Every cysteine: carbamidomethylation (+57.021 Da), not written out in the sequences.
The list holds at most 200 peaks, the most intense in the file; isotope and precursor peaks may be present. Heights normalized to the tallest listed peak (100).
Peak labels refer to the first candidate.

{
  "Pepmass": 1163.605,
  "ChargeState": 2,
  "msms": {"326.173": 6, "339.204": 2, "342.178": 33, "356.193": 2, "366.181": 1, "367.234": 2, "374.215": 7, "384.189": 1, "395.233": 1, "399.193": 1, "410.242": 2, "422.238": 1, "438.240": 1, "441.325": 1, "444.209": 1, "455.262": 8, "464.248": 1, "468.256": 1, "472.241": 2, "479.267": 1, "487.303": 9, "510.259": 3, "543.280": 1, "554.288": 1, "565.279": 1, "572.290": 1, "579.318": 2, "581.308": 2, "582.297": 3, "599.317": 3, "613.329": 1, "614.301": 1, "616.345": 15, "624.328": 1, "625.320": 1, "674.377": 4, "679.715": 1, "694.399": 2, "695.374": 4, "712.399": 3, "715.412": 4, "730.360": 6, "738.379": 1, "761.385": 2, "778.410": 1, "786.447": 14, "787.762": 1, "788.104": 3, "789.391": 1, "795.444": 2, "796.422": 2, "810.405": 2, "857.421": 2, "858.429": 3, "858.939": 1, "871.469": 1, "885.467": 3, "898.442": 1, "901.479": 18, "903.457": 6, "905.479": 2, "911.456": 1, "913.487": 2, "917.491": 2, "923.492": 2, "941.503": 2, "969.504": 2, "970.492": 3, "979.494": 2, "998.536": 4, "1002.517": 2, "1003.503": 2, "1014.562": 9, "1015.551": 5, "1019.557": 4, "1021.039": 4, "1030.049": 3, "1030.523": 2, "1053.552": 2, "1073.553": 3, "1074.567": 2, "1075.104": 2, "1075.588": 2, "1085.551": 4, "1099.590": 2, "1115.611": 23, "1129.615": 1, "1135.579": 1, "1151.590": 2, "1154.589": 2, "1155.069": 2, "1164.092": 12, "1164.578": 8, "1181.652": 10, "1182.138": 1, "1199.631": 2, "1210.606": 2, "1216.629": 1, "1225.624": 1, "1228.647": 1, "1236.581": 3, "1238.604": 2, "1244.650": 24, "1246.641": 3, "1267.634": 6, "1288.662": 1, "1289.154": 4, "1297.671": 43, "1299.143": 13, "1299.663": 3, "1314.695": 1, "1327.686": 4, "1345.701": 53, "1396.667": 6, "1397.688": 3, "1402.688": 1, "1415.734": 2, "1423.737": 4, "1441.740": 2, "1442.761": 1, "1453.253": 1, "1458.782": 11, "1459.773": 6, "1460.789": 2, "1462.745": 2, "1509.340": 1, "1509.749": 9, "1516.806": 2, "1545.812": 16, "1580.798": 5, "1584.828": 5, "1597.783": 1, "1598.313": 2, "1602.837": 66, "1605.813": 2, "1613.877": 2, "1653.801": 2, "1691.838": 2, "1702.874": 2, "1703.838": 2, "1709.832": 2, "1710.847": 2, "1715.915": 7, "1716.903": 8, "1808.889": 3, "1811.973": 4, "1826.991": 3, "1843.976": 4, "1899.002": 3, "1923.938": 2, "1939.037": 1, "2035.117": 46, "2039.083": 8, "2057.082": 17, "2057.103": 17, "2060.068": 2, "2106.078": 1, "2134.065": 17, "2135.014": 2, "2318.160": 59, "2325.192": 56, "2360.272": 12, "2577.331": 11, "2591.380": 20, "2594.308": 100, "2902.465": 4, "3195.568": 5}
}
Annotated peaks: 786.447 [y(7)], 901.479 [y(8)], 1099.590 [y(10)], 1314.695 [y(12)], 1415.734 [y(13)], 1516.806 [y(14)], 1702.874 [y(15)], 1899.002 [y(17)], 624.328 [b(7)], 810.405 [b(8)], 911.456 [b(9)], 1297.671 [y(12)-NH3], 941.503 [y(17)-NH3++], 2134.065 [b(21)-H2O], 1154.589 [precursor-H2O++]
Sequences that fit:
1. GAGIEPVWTTTNVVDEQVAAIR - 0.65
2. M[Oxidation]ADRPLTADVAVAETLLDGPAAL - 0.10
Precursor neutral mass: 2325.195 Da

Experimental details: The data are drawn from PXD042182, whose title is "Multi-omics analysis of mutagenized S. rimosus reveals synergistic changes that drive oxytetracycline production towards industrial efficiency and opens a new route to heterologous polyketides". The sample was prepared from Streptomyces rimosus subsp. rimosus. Recorded for this sample: material: cells. The protein sample was treated with trypsin for digestion. Instrument | Q Exactive HF. Fragments with a clear isotope pattern were recalculated as singly charged ions.